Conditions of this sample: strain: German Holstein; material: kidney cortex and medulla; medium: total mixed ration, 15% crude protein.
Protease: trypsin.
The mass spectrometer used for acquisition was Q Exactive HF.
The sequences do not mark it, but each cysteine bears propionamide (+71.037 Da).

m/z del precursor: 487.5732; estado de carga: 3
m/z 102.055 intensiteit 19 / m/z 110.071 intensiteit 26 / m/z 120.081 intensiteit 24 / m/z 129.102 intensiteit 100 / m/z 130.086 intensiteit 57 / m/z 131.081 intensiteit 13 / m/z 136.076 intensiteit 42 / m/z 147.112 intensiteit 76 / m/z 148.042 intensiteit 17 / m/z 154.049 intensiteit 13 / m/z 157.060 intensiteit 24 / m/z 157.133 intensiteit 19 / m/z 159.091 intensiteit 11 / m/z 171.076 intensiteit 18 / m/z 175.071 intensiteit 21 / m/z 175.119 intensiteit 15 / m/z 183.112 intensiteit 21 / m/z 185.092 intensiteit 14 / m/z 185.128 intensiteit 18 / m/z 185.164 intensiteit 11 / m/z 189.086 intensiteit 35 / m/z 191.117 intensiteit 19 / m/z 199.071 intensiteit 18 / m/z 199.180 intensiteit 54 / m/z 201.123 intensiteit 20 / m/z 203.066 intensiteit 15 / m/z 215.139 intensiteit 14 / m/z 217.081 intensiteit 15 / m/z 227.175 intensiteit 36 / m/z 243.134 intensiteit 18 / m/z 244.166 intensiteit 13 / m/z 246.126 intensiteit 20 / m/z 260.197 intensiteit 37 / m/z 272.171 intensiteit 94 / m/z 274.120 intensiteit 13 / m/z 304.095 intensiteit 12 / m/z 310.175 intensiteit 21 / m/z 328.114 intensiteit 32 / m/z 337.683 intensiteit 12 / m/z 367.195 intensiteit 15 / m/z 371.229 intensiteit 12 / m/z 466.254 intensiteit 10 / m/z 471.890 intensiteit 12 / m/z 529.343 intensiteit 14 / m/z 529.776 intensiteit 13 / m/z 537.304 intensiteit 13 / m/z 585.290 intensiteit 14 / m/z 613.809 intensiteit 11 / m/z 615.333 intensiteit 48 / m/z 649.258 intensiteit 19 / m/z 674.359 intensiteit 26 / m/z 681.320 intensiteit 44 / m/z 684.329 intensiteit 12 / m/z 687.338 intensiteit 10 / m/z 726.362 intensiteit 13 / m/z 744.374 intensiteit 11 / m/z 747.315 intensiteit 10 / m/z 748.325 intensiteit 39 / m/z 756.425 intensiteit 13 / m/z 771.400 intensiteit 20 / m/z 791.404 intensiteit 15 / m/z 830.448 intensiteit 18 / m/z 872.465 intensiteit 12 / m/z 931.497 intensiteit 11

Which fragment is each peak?
147.112 is y1 +K | 260.197 is y2 +L | 615.333 is y5 +PEE | 744.374 is y6 +E | 872.465 is y7 +K | 529.776 is y8++ +W | 681.320 is y10++ +CE | 274.120 is b2 +VC | 129.102 is y1-H2O | 130.086 is y1-NH3 | 371.229 is y3-H2O | 726.362 is y6-H2O | 585.290 is y9-H2O++ | 246.126 is a2 | 102.055 is imm E | 159.091 is imm W

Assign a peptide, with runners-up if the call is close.
1) VCEWKEPEELK	confident, 99%

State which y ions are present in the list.
y1, y2, y5, y6, y7, y8 and y10.

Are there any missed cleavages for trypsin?
The missed-cleavage count is 1, with no cut after K5.

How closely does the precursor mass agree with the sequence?
The expected m/z is 487.5745, making the error -2.7 ppm.

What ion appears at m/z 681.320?
The peak at m/z 681.320 is assigned to y10++, which represents the last 10 residues (CEWKEPEELK), charge 2+.